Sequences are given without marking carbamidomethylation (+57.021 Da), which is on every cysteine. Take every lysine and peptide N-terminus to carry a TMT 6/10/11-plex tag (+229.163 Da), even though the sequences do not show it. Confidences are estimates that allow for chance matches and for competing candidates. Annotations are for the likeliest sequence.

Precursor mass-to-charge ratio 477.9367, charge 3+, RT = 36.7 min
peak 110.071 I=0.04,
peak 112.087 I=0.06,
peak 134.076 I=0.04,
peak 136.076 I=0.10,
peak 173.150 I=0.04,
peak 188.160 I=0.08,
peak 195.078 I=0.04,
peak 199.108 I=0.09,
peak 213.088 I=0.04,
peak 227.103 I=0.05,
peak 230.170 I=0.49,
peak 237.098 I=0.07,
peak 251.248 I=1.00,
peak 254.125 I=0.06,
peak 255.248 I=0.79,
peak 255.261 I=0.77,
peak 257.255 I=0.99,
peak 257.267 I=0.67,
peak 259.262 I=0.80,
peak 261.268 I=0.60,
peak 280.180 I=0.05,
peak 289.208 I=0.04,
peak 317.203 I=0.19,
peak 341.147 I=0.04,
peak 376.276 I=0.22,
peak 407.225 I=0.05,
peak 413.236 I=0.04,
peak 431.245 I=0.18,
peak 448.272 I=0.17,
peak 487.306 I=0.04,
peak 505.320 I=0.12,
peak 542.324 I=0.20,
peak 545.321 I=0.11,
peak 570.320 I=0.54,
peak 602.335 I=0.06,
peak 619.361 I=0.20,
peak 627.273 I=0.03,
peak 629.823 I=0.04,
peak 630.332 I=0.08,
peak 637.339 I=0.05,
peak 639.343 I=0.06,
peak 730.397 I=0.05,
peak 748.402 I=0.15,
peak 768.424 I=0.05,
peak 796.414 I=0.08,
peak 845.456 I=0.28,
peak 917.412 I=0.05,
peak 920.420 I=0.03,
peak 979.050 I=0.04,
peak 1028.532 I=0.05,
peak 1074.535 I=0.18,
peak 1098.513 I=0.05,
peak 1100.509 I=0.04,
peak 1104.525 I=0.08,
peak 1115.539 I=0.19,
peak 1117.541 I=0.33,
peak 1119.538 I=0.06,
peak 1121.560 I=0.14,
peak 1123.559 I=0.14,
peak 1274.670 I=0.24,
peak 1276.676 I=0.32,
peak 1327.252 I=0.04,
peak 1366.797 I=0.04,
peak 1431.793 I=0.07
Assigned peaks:
376.276  y1
505.320  y2
619.361  y3
748.402  y4
845.456  y5
317.203  b1
431.245  b2
407.225  b5++
487.306  y2-H2O
602.335  y3-NH3
730.397  y4-H2O
413.236  b2-H2O
570.320  b3-NH3
796.414  b5-NH3
289.208  a1
1431.793  precursor
112.087  immonium R-NH3
230.170  cleaved tag
Call: SNRPENEK, 99%
Modifications: only the fixed ones; Elemental formula: C54[13C]8H104N16[15N]2O20; Theoretical neutral mass: 1430.7883 Da; Precursor error: -0.0 ppm; Share of listed intensity explained: 24%; Order not shown by the fragments: none

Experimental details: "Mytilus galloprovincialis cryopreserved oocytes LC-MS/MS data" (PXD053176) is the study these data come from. Organism(s): Mytilus galloprovincialis. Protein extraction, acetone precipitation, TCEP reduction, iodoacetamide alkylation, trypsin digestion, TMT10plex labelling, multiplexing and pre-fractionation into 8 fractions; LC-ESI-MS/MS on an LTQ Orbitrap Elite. Conditions of this sample: material: oocytes; multiplexed conditions: seawater control, DMSO 1.5 M, ethylene glycol 1.5 M, each cryoprotectant with flash freezing or monitored slow freezing; fraction: 2. Digestion protease: trypsin. For these measurements the instrument was LTQ Orbitrap Elite.